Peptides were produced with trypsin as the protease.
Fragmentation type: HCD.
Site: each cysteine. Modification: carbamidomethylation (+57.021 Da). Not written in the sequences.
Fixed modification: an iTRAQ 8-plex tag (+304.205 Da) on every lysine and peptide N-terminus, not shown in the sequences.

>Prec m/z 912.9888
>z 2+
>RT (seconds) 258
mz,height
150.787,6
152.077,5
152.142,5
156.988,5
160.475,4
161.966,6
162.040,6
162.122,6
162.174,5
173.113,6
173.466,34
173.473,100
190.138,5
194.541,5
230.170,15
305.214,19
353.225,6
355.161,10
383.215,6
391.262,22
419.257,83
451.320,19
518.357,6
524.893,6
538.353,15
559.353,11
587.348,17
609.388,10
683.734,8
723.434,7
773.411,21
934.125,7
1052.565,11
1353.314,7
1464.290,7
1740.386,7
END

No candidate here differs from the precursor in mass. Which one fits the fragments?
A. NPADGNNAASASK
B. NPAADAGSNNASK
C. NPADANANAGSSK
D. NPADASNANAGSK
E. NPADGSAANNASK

B fits best. For the b and y ions, the match counts are 5 for A, 8 for B, 6 for C, 6 for D and 6 for E.

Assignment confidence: 99%
Peak labels:
| m/z | ion |
|---|---|
| 305.214 | cleaved tag |
| 355.161 | PAAD internal |
| 391.262 | a(1)+ |
| 419.257 | b(1)+ |
| 451.320 | y(1)+ |
| 538.353 | y(2)+ |
| 559.353 | a(3)+ |
| 587.348 | b(3)+ |
| 609.388 | y(3)+ |
| 723.434 | y(4)+ |
| 773.411 | b(5)+ |
| 1052.565 | y(8)+ |